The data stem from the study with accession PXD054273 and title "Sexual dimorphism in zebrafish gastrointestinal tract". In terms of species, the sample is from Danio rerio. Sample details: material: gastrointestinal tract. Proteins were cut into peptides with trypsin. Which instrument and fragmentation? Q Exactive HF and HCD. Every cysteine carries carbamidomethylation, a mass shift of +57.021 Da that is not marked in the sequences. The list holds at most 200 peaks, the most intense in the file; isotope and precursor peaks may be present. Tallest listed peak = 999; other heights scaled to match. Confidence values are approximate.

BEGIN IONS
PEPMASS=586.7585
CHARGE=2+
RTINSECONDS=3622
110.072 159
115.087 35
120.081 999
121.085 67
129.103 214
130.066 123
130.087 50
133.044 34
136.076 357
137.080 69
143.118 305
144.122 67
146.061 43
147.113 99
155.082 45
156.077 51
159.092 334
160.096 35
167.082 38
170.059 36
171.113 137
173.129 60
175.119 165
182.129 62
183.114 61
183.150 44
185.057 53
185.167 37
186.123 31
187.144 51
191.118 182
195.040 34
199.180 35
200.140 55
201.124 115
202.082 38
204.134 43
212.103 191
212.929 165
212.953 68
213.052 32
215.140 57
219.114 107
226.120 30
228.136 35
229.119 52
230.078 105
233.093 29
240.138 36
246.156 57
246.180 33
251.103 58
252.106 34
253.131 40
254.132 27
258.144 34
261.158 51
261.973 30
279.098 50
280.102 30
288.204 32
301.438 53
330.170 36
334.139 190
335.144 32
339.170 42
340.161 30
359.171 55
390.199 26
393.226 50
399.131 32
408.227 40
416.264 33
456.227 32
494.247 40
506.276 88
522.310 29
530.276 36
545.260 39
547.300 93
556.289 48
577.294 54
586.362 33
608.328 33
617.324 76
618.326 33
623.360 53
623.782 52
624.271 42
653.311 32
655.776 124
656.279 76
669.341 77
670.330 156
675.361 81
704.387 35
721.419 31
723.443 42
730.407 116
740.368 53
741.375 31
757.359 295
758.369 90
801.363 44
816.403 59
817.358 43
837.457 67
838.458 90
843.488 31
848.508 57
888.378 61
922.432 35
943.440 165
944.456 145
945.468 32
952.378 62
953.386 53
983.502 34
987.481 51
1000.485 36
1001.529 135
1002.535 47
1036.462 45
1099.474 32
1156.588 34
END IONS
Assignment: DNWSNYFAR
Est. probability: 0.99
PTMs: none; Formula: C53H69N15O16; Precursor error: -1.9 ppm; Explained intensity: 32%; Bond coverage: 7 of 8; Organism: Danio rerio; Measured neutral mass: 1171.502 Da; Order taken from the database: D1-N2
Annotated peaks: [(120.08, "imm(F)"), (136.08, "imm(Y)"), (159.09, "imm(W)"), (757.36, "y6"), (175.12, "y1"), (943.44, "y7"), (670.33, "y5"), (230.08, "b2"), (758.37, "y6 M+1"), (137.08, "imm(Y) M+1"), (121.09, "imm(F) M+1"), (246.16, "y2"), (393.23, "y3"), (556.29, "y4"), (202.08, "a2"), (160.10, "imm(W) M+1"), (653.31, "y5-17"), (399.13, "b3-17"), (213.05, "b2-17")]